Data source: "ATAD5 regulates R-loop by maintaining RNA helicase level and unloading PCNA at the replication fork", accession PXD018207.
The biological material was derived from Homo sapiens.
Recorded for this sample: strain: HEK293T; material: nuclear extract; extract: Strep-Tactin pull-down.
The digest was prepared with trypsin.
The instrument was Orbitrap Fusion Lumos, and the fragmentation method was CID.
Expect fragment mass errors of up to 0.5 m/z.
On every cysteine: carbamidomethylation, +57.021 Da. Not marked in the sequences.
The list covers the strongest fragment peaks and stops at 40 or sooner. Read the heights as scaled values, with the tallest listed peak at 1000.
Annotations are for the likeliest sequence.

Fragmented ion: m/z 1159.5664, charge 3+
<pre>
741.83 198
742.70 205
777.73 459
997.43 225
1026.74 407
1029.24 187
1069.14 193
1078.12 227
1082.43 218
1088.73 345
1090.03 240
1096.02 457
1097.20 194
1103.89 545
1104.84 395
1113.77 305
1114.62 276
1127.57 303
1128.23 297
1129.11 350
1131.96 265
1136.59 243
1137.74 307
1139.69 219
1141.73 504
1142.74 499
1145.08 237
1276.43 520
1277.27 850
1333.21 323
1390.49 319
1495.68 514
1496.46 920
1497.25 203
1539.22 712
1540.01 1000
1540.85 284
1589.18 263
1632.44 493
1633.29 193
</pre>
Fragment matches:
1539.22	y29++
1103.89	y21++
1276.43	y24++
1495.68	y28++
1632.44	y31++
1026.74	y19++ or y29+++
1088.73	y31+++
1333.21	y25++
1390.49	y26++
1589.18	y30++
741.83	y13++
Candidates:
1. NVSVSPIDIGCQ[Deamidated]PGAEANIAPM[Oxidation]CLLANVAHANR [long shot, 35%]
2. NVSVSPIDIGCQPGAEANIAPM[Oxidation]CLLAN[Deamidated]VAHANR [long shot, 15%]
3. NVSVSPIDIGCQPGAEANIAPM[Oxidation]CLLANVAHAN[Deamidated]R [long shot, 15%]
4. NVSVSPIDIGCQPGAEAN[Deamidated]IAPM[Oxidation]CLLANVAHANR [long shot, 15%]